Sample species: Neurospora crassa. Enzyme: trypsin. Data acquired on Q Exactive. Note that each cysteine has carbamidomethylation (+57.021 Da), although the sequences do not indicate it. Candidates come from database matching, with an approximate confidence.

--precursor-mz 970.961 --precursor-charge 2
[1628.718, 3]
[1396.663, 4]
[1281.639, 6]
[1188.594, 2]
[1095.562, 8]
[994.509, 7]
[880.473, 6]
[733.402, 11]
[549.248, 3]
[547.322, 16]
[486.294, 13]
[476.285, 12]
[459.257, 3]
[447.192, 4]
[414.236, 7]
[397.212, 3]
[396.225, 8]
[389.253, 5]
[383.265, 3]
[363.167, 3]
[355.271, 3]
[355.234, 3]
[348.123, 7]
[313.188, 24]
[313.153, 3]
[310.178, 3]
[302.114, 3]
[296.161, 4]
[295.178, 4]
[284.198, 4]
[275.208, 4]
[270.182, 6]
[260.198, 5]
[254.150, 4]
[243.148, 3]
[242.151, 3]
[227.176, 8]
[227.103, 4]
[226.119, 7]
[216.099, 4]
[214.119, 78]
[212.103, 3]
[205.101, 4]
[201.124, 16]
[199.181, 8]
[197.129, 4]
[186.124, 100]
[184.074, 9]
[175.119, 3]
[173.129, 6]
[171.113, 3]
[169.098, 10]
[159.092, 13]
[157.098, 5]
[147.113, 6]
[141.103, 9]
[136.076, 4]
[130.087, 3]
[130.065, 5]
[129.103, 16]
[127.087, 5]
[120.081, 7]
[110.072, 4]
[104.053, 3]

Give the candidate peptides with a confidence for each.
NVVTMDWTNFWASNKK
Conf.: high

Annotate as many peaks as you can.
y1 147.113, y2 275.208, y3 389.253, y4 476.285, y5 547.322, y6 733.402, y7 880.473, y8 994.509, y9 1095.562, y10 1281.639, y11 1396.663, b2 214.119, b3 313.188, b4 414.236, y1-H2O 129.103, y1-NH3 130.087, y4-NH3 459.257, b3-H2O 295.178, b3-NH3 296.161, b4-H2O 396.225, b4-NH3 397.212, a2 186.124, int. VT-CO 173.129, int. VT 201.124, int. TN 216.099, int. NK 243.148, int. DW 302.114, int. TMD 348.123, int. TNF 363.167, int. VTMD 447.192, int. WTNF 549.248, M immonium 104.053, F immonium 120.081, W immonium 159.092

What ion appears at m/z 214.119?
The m/z 214.119 peak is b2, meaning the first 2 residues (NV), charge 1+.

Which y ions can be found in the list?
y1, y2, y3, y4, y5, y6, y7, y8, y9, y10 and y11.

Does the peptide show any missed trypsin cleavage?
Missed cleavages: 1; C-terminal to K15.

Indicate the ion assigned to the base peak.
At m/z 186.124 the ion is a2, which denotes the first 2 residues (NV), charge 1+, minus CO.